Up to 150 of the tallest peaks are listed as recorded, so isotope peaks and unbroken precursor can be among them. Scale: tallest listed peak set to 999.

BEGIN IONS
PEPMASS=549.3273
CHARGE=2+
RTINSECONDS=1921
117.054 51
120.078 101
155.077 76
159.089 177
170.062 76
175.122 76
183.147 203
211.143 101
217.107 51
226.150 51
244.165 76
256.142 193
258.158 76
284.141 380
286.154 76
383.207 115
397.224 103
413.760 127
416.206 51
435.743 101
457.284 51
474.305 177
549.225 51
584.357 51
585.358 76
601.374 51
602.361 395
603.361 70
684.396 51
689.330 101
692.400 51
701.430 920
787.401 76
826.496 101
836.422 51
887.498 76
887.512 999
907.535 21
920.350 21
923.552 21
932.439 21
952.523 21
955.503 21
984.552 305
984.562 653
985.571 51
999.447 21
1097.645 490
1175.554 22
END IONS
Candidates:
  LPWVQSVIR [0.99]
Modified residues: none | Matched intensity: 71% | Cleavages seen: 6 of 8 | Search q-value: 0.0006 | Precursor neutral mass: 1096.640 Da | Order not fixed by the main ion series: S6-I8
Fragment ions: 175.12 -> y1+ | 474.31 -> y4+ | 602.36 -> y5+ | 701.43 -> y6+ | 887.51 -> y7+ | 984.56 -> y8+ | 211.14 -> b2+ | 397.22 -> b3+ | 457.28 -> y4-NH3+ | 584.36 -> y5-H2O+ | 684.40 -> y6-NH3+ | 435.74 -> y7-NH3++ | 183.15 -> a2+ | 1097.65 -> precursor+ | 258.16 -> internal WV-CO | 284.14 -> internal PW | 286.15 -> internal WV | 383.21 -> internal PWV | 603.36 -> y5+ isotope | 985.57 -> y8+ isotope

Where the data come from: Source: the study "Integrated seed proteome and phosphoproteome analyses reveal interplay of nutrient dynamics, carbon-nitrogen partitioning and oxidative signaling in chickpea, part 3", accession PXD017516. The sample material stems from Cicer arietinum. Digestion of the proteins employed trypsin. Instrument of acquisition: TripleTOF 6600.